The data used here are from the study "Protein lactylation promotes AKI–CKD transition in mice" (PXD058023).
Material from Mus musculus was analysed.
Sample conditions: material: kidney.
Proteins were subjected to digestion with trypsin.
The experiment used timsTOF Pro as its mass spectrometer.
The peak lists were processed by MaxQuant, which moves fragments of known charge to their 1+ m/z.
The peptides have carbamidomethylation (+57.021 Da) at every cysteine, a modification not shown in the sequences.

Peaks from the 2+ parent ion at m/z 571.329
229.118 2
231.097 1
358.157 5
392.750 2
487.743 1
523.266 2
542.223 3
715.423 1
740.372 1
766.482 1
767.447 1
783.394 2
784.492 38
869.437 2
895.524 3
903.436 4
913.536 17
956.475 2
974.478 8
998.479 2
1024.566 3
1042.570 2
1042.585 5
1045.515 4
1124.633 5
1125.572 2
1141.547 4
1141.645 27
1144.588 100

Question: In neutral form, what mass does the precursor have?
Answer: In daltons, 1140.643, from (m/z − 1.00728) × 2.

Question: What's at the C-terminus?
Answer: Residue: lysine (K).

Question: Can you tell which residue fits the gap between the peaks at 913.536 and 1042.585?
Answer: The residue matching the gap of 129.049 is glutamate (E), residue mass 129.043.

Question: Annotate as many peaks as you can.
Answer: 229.118 -> b2, 358.157 -> b3, 392.750 -> y6 2+, 783.394 -> b6, 784.492 -> y6, 895.524 -> y7-H2O, 913.536 -> y7, 1024.566 -> y8-H2O, 1042.585 -> y8, 1141.645 -> prec

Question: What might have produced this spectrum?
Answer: VEEPK(hib)NLVK
Probability: 90%

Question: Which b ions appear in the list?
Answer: b2, b3 and b6.